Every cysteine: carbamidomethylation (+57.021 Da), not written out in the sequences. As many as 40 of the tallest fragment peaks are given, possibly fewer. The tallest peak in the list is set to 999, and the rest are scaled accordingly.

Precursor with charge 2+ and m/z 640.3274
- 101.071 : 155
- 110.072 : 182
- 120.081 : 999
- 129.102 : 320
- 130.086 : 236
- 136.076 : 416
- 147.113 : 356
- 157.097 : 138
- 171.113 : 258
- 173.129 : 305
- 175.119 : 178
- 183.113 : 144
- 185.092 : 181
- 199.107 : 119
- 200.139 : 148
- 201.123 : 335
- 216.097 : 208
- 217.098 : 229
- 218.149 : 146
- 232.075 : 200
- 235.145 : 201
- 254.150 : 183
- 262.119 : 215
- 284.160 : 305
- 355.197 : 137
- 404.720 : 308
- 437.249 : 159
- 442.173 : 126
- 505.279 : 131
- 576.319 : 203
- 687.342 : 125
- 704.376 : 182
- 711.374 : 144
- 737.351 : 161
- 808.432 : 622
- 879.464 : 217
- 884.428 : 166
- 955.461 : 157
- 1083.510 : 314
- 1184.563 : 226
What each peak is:
* 101.071 = Q immonium
* 120.081 = F immonium
* 129.102 = y1-H2O
* 130.086 = y1-NH3
* 147.113 = y1
* 262.119 = b2
* 505.279 = y5
* 576.319 = y6
* 687.342 = y7-NH3
* 704.376 = y7
Peptide call: FNTNVQAGMAVK - very likely, 90%
Elemental formula: C55H90N16O17S | Theoretical neutral mass: 1278.6391 Da | Precursor mass error: +0.9 ppm | Share of listed intensity explained: 31% | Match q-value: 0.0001 | Protein: Right handed beta helix domain-containing protein (CHLRE_17g731500v5, A0A2K3CR08) | Position in protein: 637-648 | Organism: Chlamydomonas reinhardtii | Neutral mass: 1278.640 Da | Order taken from the database: F1-N2, T3-V5, G8-V11

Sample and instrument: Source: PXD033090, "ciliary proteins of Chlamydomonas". Source organism: Chlamydomonas reinhardtii. The sample: strain: 21gr (CC-1690, mt+); genotype: wild type; material: cilia. Enzymatic digestion was performed using trypsin. Fragmentation by HCD; spectra measured on Q Exactive HF.